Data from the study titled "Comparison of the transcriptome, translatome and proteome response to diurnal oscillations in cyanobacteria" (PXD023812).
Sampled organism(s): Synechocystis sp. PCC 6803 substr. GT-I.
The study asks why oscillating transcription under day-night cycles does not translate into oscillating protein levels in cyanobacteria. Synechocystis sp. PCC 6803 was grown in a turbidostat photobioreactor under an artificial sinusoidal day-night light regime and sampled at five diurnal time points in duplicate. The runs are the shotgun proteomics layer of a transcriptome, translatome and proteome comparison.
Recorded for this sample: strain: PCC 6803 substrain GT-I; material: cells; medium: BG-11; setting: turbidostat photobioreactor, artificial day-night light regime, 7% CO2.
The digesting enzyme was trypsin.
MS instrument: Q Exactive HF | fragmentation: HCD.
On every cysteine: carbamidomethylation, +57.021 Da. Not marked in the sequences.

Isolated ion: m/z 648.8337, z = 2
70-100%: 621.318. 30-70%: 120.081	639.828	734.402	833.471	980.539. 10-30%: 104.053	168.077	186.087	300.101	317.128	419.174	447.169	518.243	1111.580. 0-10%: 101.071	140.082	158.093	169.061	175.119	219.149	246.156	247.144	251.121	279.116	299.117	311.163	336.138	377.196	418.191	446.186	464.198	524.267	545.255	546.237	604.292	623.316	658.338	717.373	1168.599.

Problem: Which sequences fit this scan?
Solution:
#1 QGMFVLPFMAR, very high

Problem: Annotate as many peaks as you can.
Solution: 621.318 (y(5)); 734.402 (y(6)); 120.081 (immonium F); 833.471 (y(7)); 980.539 (y(8)); 639.828 (p-H2O^2); 317.128 (b(3)); 447.169 (b(4)-NH3); 186.087 (b(2)); 168.077 (b(2)-H2O); 1111.580 (y(9)); 300.101 (b(3)-NH3); 104.053 (immonium M); 1168.599 (y(10)); 299.117 (b(3)-H2O); 175.119 (y(1)); 546.237 (b(5)-NH3); 446.186 (b(4)-H2O); 545.255 (b(5)-H2O); 101.071 (a(1)); 604.292 (y(5)-NH3); 158.093 (a(2)); 336.138 (int. GMF); 311.163 (y(5)^2); 247.144 (int. FV); 464.198 (b(4)); 658.338 (b(6)-H2O); 219.149 (int. FV-CO); 524.267 (y(4)); 377.196 (y(3)); 169.061 (b(2)-NH3); 251.121 (int. MF-CO); 279.116 (int. MF); 246.156 (y(2)); 717.373 (y(6)-NH3)

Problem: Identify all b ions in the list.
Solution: b2, b3 and b4.

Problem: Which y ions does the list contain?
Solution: y1, y2, y3, y4, y5, y6, y7, y8, y9 and y10.